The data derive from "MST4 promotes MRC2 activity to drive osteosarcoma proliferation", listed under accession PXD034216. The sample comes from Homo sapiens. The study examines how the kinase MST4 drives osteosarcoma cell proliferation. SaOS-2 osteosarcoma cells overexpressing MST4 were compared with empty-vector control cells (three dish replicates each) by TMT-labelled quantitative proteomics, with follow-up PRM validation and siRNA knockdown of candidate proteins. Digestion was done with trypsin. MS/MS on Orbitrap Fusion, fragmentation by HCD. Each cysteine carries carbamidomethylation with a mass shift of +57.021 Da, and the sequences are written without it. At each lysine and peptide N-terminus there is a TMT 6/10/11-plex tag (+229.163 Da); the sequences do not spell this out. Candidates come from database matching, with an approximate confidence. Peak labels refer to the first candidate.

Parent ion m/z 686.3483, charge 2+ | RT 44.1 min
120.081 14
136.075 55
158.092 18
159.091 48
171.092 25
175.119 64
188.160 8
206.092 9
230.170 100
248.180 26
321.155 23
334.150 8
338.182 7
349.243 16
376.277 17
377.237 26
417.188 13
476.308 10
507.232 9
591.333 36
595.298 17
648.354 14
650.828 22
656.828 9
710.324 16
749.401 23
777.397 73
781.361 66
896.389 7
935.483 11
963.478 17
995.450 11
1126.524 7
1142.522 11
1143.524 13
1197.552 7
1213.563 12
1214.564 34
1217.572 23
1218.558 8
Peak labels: 230.170 -> whole tag | 777.397 -> b5 | 781.361 -> y6 | 136.075 -> imm(Y) | 159.091 -> imm(W) | 591.333 -> b3 | 377.237 -> b1 | 749.401 -> a5 | 595.298 -> y4 | 963.478 -> b6 | 349.243 -> a1 | 648.354 -> b4 | 120.081 -> imm(F) | 995.450 -> y8 | 935.483 -> a6 | 476.308 -> b2 | 896.389 -> y7
Leading candidate: FVDGEWYRA [99%]
PTMs: only the fixed ones
Monoisotopic mass: 1370.6822 Da
Error: -0.1 ppm
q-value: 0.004
From protein: Staphylococcal nuclease domain-containing protein 1 (SND1, Q7KZF4)
Position in protein: 740-748
Peptide ends: one end was not made by the enzyme
Order not fixed by the main ion series: Y7-A9